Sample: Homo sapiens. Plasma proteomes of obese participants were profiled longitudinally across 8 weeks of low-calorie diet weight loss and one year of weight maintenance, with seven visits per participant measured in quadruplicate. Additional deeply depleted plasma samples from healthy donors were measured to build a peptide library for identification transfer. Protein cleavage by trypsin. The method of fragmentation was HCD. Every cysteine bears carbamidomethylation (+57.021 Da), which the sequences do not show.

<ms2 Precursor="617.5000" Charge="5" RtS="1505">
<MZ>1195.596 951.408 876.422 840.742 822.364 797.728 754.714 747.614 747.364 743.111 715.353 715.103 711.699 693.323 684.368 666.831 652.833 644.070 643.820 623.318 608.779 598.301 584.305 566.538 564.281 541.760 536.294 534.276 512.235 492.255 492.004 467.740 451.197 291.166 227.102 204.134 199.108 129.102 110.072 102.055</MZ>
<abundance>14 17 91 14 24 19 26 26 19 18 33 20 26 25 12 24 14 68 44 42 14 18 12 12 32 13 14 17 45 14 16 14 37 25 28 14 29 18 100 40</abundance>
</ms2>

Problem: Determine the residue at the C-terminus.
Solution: K, lysine.

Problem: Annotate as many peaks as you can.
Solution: y2 at 204.134, y3 at 291.166, y4 at 451.197, y5 at 564.281, y6 at 693.323, y7 at 822.364, y8 at 951.408, y11²⁺ at 608.779, y16²⁺ at 876.422, b2 at 227.102, b5 at 512.235, b10²⁺ at 541.760, b11 at 1195.596, b11²⁺ at 598.301, b12²⁺ at 666.831, b13²⁺ at 715.353, b17³⁺ at 623.318, b20³⁺ at 711.699, b21³⁺ at 754.714, b22³⁺ at 797.728, b23³⁺ at 840.742, y1-H2O at 129.102, a2 at 199.108, int(PGRPQ) at 536.294, imm(E) at 102.055, imm(H) at 110.072

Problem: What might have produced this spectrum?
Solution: PEGIDSRPETLHPGRPQPPAEEELCSGK - fairly high

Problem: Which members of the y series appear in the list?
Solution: y2, y3, y4, y5, y6, y7, y8, y11 and y16.

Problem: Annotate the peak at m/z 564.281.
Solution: Ion: y5. m/z: 564.281. Corresponds to the last 5 residues (LCSGK), charge 1+.

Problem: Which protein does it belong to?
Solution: Vitronectin (VTN, P04004), residues 132 to 159.

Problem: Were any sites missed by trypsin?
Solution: Zero.